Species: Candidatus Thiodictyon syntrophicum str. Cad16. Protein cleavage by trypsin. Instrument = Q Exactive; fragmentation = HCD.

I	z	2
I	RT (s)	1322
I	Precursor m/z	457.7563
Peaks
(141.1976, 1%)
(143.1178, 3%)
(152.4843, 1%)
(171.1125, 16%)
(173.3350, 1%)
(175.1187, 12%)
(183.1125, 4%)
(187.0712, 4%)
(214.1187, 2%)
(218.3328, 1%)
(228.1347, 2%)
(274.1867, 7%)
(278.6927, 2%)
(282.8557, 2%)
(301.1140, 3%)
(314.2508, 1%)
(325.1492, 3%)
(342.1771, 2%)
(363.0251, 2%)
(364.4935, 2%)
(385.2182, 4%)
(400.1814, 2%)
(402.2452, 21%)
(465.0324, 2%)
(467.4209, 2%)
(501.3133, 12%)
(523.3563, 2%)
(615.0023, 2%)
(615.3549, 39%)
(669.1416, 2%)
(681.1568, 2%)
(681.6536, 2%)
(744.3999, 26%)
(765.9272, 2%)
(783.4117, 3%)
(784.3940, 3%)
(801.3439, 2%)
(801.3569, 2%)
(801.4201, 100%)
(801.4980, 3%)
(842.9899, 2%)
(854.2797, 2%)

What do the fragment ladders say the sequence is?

In neutral form, the 2+ precursor at m/z 457.7563 has a mass of 913.498 Da.

y ladder, read from the C-terminal end, beginning with water plus a proton (19.018):
y1 175.1187: +156.1009 = R
y2 274.1867: +99.0680 = V
y3 402.2452: +128.0585 = Q
y4 501.3133: +99.0681 = V
y5 615.3549: +114.0416 = N
y6 744.3999: +129.0450 = E
y7 801.4201: +57.0202 = G
MH+ exceeds the last y ion by 113.09, corresponding to L/I

The spectrum is assigned to IGENVQVR, calculated mass 913.498 Da. Note that the steps do not separate L from I.

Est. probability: 0.99
Peaks accounted for: 175.12 y1 | 274.19 y2 | 402.25 y3 | 501.31 y4 | 615.35 y5 | 744.40 y6 | 801.42 y7 | 171.11 b2 | 385.22 y3-NH3 | 783.41 y7-H2O | 784.39 y7-NH3 | 143.12 a2 | 187.07 int. GE | 214.12 int. NV | 228.13 int. VQ | 301.11 int. GEN | 342.18 int. NVQ | 400.18 int. GENV